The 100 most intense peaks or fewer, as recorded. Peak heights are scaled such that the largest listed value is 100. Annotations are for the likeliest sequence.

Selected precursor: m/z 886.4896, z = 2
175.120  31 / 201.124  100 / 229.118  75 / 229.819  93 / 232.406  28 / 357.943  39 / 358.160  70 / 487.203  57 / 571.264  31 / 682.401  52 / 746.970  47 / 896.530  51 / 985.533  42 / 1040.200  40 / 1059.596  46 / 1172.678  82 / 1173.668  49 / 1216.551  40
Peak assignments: 175.120: y1, 201.124: a2, 229.118: b2, 358.160: b3, 487.203: b4, 682.401: y6, 896.530: y8, 1059.596: y9, 1172.678: y10
Best candidate: DLEEILYTLGLHLSR (prob. 99%)
Mods: none
Calculated mass: 1770.9516 Da
Explained intensity: 58%
Bonds covered: 8 of 14
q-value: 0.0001
Protein match: Cell division cycle and apoptosis regulator protein 1 (CCAR1, Q8IX12)
Observed mass: 1770.965 Da

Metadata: Origin (species): Homo sapiens. Conditions of this sample: strain: MDA-MB-468; material: cell lysate; extract: anti-Flag immunopurification, on-bead digest. Proteins were proteolysed with trypsin. Measured on Q Exactive Plus (HCD).